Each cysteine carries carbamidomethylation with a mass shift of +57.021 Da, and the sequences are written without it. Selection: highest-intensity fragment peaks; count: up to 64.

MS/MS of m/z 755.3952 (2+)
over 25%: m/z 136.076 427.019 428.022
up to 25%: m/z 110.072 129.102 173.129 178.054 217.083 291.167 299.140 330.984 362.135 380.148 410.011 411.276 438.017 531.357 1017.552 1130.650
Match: DTYIENEKLISGK
Reliability: highly likely
Mods: none | Formula: C66H108N16O24 | Theoretical neutral mass: 1508.7722 Da | Cleavages seen: 4 of 12 | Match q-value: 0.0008 | From protein: Dolichyl-diphosphooligosaccharide--protein glycosyltransferase subunit 1 (RPN1, P04843)
Ion assignments: 291.167 y3 | 1017.552 y9 | 1130.650 y10 | 217.083 b2 | 380.148 b3 | 129.102 y1-H2O | 362.135 b3-H2O | 136.076 immonium Y

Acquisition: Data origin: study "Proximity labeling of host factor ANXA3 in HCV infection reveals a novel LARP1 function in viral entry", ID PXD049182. The study looks for host proteins near annexin A3 (ANXA3) in hepatitis C virus-infected hepatoma cells, using BioID2 proximity labeling with SILAC quantification. ANXA3-BioID2 or BioID2-only cells, HCV-infected or uninfected, were biotin-labeled. Recorded for this sample: organism: Homo sapiens; hepatitis C virus; strain: Huh7.5; material: cell lysate streptavidin pull-down; extract: biotinylated proteins, streptavidin enrichment, in-gel trypsin digest. The sample was digested using trypsin. The measurements used Q Exactive as the mass spectrometer and HCD for fragmentation.